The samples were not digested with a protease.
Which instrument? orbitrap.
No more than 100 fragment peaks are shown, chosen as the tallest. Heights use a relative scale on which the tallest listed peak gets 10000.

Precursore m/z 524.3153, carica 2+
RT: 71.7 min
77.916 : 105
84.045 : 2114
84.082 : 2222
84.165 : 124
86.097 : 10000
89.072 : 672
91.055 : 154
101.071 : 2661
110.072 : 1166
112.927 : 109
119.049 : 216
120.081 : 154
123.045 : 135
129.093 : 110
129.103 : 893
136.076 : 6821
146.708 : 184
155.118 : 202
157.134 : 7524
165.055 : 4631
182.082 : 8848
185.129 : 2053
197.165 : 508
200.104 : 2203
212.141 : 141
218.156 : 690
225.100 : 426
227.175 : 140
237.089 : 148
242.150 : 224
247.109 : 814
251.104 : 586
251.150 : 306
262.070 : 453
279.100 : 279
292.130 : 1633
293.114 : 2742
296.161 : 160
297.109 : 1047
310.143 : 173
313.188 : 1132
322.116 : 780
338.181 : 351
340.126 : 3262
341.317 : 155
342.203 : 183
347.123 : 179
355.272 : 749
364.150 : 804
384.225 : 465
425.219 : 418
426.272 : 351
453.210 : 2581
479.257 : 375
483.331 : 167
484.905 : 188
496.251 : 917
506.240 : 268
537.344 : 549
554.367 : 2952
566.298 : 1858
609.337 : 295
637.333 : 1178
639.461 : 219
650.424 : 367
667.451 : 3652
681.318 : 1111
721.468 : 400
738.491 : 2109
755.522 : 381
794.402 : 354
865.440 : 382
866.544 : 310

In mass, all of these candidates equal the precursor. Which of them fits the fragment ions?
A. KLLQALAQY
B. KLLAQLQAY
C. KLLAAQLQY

Result: A, KLLQALAQY. b and y ions with a match: 8 for A, 5 for B and 5 for C.

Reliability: secure, 99%
Interpreted peaks:
84.045 imm(Q-NH3)
84.082 imm(K-NH3)
86.097 imm(L/I)
101.071 imm(Q)
136.076 imm(Y)
157.134 internal AL-CO
182.082 y1
185.129 internal AL
200.104 internal QA
227.175 internal LL
242.150 internal LQ
292.130 y2-H2O
293.114 y2-NH3
310.143 y2
313.188 internal LQA
355.272 b3
364.150 y3-NH3
384.225 internal QALA
426.272 internal LLQA
483.331 b4
537.344 b5-NH3
554.367 b5
639.461 a6
650.424 b6-NH3
667.451 b6
721.468 b7-NH3
738.491 b7
866.544 b8